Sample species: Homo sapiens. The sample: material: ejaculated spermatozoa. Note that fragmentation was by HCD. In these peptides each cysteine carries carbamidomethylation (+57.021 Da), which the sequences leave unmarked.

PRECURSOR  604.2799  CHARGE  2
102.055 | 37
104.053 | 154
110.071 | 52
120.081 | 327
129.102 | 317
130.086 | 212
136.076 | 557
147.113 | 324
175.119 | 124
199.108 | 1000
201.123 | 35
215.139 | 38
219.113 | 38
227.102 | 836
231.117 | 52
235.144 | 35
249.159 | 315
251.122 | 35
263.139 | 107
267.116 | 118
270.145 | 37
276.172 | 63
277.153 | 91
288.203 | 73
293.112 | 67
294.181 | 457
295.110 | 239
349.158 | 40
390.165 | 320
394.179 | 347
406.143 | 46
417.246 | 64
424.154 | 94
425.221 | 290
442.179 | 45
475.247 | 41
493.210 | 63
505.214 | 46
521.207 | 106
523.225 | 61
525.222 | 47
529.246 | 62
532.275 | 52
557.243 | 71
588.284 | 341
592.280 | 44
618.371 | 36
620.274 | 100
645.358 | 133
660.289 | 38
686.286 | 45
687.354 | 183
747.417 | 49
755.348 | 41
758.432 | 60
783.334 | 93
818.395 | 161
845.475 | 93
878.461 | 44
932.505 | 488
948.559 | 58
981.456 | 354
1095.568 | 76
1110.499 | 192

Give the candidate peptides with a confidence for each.
PEYMVYMFK (99%)

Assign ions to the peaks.
147.113 y1 | 294.181 y2 | 425.221 y3 | 588.284 y4 | 687.354 y5 | 818.395 y6 | 981.456 y7 | 1110.499 y8 | 227.102 b2 | 390.165 b3 | 521.207 b4 | 620.274 b5 | 783.334 b6 | 129.102 y1-H2O | 130.086 y1-NH3 | 276.172 y2-H2O | 277.153 y2-NH3 | 199.108 a2 | 493.210 a4 | 592.280 a5 | 755.348 a6 | 231.117 internal MV | 235.144 internal VY-CO | 263.139 internal VY | 267.116 internal YM-CO | 293.112 internal EY | 295.110 internal YM | 394.179 internal YMV | 406.143 internal EYM-H2O | 424.154 internal EYM | 442.179 internal YMF | 523.225 internal EYMV | 525.222 internal MVYM | 557.243 internal YMVY | 102.055 Imm-E | 104.053 Imm-M | 120.081 Imm-F | 136.076 Imm-Y

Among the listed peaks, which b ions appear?
b2, b3, b4, b5 and b6.

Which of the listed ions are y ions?
y1, y2, y3, y4, y5, y6, y7 and y8.

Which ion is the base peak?
The signal at m/z 199.108 corresponds to a2, namely the first 2 residues (PE), charge 1+, minus CO.